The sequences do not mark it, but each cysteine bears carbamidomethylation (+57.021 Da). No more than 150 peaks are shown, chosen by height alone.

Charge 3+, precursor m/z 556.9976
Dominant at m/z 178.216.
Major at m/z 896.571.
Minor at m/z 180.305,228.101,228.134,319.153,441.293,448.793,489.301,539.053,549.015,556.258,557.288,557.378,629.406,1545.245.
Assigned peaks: b_3 at 228.134; y_7++ at 448.793; y_4 at 629.406; y_7 at 896.571
Peptide call: GAVLFGLDPAVIK[+114.0429]VR (60%)
Measured neutral mass: 1667.971 Da

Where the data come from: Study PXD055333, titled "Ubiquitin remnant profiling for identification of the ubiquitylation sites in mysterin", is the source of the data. Organism of origin: Homo sapiens. Experimental condition: strain: HEK293T; material: cells; genotype: mysterin ATPase mutant (K2426A/K2775A) overexpression; extract: K-ε-GG ubiquitin remnant peptide enrichment. Cleavage enzyme: trypsin. Instrument used: Orbitrap Fusion Lumos. Fragmentation used: HCD.